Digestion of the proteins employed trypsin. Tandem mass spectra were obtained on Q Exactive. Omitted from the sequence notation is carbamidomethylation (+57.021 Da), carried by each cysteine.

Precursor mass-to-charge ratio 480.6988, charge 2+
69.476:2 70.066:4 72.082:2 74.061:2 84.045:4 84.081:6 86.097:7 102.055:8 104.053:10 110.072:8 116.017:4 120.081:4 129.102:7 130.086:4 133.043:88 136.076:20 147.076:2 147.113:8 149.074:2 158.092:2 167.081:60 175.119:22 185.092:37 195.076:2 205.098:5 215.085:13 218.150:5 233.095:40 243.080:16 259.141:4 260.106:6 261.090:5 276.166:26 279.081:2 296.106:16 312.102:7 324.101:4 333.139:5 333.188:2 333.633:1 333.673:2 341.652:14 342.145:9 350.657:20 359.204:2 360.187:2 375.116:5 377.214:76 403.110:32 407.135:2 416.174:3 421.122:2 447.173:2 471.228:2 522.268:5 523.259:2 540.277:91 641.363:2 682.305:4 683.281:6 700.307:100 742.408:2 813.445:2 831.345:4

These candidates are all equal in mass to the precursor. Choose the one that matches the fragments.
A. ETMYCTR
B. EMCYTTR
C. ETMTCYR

Chosen: B (EMCYTTR). b and y ion matches: 4 for A, 10 for B and 3 for C.

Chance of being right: 99%
Fragment ions:
74.06: imm. T
84.05: imm. E-18
102.06: a1
104.05: imm. M
133.04: imm. C(cam)
136.08: imm. Y
158.09: y1-17
175.12: y1
233.10: a2
243.08: b2-18
259.14: y2-17
261.09: b2
276.17: y2
296.11: int(CY-28)
324.10: int(CY)
341.65: y5-18^2
342.15: y5-17^2
350.66: y5^2
359.20: y3-18
360.19: y3-17
377.21: y3
403.11: b3-18
416.17: y6^2
421.12: b3
522.27: y4-18
540.28: y4
683.28: y5-17
700.31: y5
831.35: y6